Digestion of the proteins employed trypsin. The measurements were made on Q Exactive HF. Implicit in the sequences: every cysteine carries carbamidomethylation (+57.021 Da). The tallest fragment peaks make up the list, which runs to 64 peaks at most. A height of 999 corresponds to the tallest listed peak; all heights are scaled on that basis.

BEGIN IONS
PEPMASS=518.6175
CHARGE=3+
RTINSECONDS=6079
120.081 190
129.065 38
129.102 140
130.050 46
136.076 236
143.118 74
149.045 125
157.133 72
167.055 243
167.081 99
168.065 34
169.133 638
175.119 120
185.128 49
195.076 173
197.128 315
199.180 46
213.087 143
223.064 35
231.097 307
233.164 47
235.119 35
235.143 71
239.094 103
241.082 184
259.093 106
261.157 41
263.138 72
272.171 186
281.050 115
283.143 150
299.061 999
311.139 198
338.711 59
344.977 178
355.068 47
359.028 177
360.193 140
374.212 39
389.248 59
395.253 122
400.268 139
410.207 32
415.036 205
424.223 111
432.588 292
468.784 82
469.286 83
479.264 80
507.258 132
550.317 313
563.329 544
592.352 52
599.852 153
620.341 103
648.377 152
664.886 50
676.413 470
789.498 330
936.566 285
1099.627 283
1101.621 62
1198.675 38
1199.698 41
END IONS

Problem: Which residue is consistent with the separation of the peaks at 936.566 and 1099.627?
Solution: Between the peaks lies a gap of 163.061, matching tyrosine (Y), for which the residue mass is 163.063.

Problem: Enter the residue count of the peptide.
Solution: Residues: 12.

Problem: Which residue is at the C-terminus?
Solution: The residue is arginine (R).

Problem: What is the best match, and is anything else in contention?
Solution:
  EEPVYFLLYKPR | 99%

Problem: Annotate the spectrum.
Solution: 120.081 imm. F, 136.076 imm. Y, 169.133 internal PV-CO, 175.119 y(1)+, 197.128 internal PV, 231.097 a(2)+, 233.164 internal FL-CO, 235.143 internal VY-CO, 241.082 b(2)-H2O+, 259.093 b(2)+, 261.157 internal FL, 263.138 internal VY, 272.171 y(2)+, 283.143 internal YF-CO, 311.139 internal YF, 338.711 y(5)++, 360.193 internal PVY, 395.253 y(6)++, 400.268 y(3)+, 410.207 internal VYF, 424.223 internal YFL, 432.588 y(10)+++, 468.784 y(7)++, 469.286 y(7)++ isotope, 507.258 internal PVYF, 550.317 y(8)++, 563.329 y(4)+, 599.852 y(9)++, 620.341 internal PVYFL, 648.377 y(10)++, 676.413 y(5)+, 789.498 y(6)+, 936.566 y(7)+, 1099.627 y(8)+